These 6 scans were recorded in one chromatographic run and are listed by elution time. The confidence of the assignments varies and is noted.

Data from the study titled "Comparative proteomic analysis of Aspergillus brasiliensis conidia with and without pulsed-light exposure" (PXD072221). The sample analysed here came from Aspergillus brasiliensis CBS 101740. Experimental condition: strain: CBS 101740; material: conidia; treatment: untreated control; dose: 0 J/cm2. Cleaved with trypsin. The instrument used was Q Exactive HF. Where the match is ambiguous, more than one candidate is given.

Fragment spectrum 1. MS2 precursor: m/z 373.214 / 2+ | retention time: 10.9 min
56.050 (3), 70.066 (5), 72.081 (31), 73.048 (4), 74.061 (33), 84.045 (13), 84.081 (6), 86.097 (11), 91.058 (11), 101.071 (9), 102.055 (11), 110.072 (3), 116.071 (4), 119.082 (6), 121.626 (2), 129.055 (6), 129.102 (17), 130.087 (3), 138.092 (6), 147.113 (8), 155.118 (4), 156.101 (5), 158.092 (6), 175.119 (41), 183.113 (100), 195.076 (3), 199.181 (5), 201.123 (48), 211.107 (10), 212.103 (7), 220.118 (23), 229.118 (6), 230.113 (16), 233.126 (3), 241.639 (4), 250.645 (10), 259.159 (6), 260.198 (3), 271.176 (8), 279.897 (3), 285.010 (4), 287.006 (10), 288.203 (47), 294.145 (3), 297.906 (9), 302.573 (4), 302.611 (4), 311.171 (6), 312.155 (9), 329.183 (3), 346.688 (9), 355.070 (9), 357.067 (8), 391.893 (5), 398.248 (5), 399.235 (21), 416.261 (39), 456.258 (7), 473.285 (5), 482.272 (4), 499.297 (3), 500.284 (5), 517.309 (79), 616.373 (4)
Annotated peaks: none
Match: no reliable match

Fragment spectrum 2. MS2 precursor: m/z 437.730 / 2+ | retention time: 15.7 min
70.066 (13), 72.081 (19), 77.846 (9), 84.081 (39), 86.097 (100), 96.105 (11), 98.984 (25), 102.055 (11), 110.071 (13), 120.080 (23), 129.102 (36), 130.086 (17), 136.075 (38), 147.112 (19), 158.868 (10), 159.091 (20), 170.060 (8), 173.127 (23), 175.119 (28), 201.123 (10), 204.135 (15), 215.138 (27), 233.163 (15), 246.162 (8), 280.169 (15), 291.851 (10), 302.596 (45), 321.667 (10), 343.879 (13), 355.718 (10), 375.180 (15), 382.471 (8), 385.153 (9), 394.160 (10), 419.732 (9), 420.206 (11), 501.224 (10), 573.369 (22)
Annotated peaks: none
Match: not identified

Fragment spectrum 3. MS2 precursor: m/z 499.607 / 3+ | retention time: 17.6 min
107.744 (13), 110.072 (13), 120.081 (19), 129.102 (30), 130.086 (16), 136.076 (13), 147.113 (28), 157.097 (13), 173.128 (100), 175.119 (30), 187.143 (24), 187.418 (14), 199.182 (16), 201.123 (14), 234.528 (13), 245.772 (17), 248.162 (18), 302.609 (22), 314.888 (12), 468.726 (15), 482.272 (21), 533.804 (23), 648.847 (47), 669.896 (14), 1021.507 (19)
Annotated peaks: y(1) +K (147.11), y(2) +T (248.16), y(9)++ (533.80), y(11)++ +TE (648.85), b(2) +SL (201.12), y(1)-H2O (129.10), y(1)-NH3 (130.09), a(2) (173.13), Imm-H (110.07)
Match: SLTEHRTPDVLTK - strong, 90%
Order taken from the database: S1-L2, T3-E4, H5-L11

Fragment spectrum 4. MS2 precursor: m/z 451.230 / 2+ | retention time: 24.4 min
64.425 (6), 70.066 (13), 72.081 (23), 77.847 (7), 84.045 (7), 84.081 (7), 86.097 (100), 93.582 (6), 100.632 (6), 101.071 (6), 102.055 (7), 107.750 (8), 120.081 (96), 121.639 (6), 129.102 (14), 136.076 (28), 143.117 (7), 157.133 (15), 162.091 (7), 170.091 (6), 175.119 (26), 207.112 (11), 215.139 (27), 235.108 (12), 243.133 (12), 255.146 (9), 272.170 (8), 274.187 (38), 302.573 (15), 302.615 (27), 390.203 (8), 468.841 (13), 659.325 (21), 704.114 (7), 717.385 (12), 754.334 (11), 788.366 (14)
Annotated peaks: y(1) +R (175.12), y(2) +P (272.17), y(5) +NSW (659.33), y(6) +E (788.37), b(2) +IE (243.13), y(2)-NH3 (255.15), a(2) (215.14), Imm-P (70.07), Imm-E-H2O (84.05), Imm-L/I (86.10), Imm-E (102.06)
Match: IENSWPR - weak, 55%

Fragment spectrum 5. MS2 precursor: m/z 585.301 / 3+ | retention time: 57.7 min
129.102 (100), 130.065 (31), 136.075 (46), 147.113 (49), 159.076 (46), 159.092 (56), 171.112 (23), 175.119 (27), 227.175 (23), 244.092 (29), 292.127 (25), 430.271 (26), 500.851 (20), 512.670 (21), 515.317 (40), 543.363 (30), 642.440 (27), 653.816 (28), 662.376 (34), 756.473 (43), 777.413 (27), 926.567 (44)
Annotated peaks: none
Match: no reliable match

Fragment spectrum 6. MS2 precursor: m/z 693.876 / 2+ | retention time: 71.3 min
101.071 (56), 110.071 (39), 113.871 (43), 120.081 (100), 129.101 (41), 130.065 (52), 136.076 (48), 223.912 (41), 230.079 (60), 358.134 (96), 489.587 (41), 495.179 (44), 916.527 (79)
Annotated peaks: y(8) (916.53), b(2) +ND (230.08), b(3) +Q (358.13), y(1)-H2O (129.10), Imm-Q (101.07)
Match: NDQITLEELIAK - moderate, 70%